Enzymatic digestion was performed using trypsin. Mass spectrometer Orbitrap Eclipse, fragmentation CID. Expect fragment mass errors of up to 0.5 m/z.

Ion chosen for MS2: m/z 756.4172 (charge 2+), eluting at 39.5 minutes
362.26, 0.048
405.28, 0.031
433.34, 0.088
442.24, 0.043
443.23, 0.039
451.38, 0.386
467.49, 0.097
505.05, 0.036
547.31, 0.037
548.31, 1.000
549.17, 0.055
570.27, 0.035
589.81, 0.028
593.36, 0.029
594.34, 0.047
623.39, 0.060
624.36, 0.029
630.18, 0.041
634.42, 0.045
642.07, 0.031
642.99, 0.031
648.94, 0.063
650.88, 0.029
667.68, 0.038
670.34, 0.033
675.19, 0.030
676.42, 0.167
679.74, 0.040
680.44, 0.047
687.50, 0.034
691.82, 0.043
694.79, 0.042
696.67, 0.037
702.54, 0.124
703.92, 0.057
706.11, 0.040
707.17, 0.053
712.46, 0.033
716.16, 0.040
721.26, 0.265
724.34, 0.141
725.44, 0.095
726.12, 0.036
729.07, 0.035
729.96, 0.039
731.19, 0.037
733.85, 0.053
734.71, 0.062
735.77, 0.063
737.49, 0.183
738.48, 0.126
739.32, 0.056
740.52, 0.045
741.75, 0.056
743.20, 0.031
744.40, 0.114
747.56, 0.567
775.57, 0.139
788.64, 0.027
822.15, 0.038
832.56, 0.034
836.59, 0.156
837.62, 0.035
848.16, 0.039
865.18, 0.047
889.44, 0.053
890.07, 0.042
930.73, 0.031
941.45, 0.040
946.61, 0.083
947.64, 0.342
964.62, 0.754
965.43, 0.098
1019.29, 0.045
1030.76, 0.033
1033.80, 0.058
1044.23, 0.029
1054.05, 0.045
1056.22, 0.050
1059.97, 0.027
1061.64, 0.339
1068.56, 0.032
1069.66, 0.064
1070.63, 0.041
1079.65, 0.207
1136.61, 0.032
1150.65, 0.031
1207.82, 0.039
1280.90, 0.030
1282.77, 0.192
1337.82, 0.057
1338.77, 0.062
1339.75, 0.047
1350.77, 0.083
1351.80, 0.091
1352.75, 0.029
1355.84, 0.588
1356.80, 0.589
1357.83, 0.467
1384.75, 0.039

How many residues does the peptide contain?
It contains 10 residues.

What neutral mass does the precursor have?
Subtract 1.00728 from the m/z and multiply the result by 2: 1510.820 Da.

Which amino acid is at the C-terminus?
Lysine, i.e. K.

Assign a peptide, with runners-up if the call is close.
- [+304.2071]-GADQVGGGDK[+304.2071] 99%

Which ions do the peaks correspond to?
362.26 = b1; 405.28 = a2; 433.34 = b2; 451.38 = y1; 548.31 = b3; 549.17 = b3 isotope; 623.39 = y3; 624.36 = y3 isotope; 676.42 = b4; 680.44 = y4; 737.49 = y5; 747.56 = prec-H2O++; 775.57 = b5; 832.56 = b6; 836.59 = y6; 837.62 = y6 isotope; 889.44 = b7; 946.61 = b8 or y7-H2O; 964.62 = y7; 965.43 = y7 isotope; 1061.64 = b9; 1079.65 = y8; 1150.65 = y9

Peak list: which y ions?
y1, y3, y4, y5, y6, y7, y8 and y9.